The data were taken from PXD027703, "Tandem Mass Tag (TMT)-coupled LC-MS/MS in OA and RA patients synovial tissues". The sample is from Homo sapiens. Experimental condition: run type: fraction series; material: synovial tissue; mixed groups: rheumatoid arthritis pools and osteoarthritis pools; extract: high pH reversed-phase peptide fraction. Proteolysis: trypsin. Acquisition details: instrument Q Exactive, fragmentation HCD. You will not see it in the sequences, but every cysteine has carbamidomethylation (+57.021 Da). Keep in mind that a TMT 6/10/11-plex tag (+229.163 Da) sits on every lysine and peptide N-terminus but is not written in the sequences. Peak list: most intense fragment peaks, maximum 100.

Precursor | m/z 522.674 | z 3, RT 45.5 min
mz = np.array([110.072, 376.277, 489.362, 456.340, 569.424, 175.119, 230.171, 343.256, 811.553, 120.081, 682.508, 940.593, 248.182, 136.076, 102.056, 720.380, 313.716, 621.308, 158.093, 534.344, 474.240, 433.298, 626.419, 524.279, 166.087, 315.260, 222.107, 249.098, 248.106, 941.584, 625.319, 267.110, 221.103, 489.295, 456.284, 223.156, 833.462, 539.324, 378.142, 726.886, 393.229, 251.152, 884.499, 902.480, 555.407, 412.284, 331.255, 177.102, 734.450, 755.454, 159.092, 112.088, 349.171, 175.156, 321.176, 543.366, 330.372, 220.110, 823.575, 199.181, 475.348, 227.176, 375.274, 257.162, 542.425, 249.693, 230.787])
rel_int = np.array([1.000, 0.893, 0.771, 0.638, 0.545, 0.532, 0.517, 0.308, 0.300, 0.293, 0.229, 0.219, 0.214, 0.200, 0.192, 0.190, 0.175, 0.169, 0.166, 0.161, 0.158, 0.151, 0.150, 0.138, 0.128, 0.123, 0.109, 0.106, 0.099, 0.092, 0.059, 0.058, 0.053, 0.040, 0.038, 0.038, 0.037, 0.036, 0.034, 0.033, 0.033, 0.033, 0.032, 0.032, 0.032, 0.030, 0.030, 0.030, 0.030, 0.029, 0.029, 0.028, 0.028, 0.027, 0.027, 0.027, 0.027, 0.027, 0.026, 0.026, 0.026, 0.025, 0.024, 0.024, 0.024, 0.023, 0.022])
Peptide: LIILEEHLK (99%)
Chemical formula: C68[13C]8H130N14[15N]2O18
Theoretical neutral mass: 1564.9958 Da
Share of listed intensity explained: 63%
Bond coverage: 8 of 8
Protein match: Complement factor H (CFH, P08603)
Location: 758-766
Organism: Homo sapiens
Peak annotations:
376.277  y1
489.362  y2
626.419  y3
313.716  y3 2+
884.499  y5
343.256  b1
456.340  b2
569.424  b3
682.508  b4
811.553  b5
940.593  b6
539.324  b7 2+
315.260  a1
199.181  internal II-CO
223.156  internal HL-CO
227.176  internal II
249.098  internal EH-H2O
251.152  internal HL
267.110  internal EH
102.056  imm E
110.072  imm H
230.171  tag ion